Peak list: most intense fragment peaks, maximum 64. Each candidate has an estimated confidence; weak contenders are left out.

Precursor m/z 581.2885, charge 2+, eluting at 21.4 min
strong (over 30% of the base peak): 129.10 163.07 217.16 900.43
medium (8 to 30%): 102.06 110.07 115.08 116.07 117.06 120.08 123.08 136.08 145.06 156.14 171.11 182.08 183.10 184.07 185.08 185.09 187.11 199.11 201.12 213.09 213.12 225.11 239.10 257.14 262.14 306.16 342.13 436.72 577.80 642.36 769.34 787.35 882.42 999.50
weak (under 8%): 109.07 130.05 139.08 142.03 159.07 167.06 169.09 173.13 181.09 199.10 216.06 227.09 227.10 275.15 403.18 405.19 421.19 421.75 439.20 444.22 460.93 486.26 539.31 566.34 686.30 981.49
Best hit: DPESKETIVSG
Confidence: confident
Molecular formula: C48H80N12O21 | Calculated monoisotopic mass: 1160.5561 Da | Cleavages seen: 6 of 10 | Protein's organism: Mus musculus
Peak identities: 102.06 imm. E; 145.06 y2-H2O+; 163.07 y2+; 185.09 a2+; 213.09 b2+; 262.14 y3+; 342.13 b3+; 686.30 b6+; 769.34 b7-H2O+; 787.35 b7+; 882.42 b8-H2O+; 900.43 b8+; 981.49 b9-H2O+; 999.50 b9+

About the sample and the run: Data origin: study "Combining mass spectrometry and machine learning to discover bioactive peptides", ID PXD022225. The material is from Mus musculus. Conditions of this sample: material: brain; strain: C57BL/KS; genotype: Lepr db/+; health: lean control; time: age 15 weeks. The peptides were measured without protease digestion. Fragmented by HCD.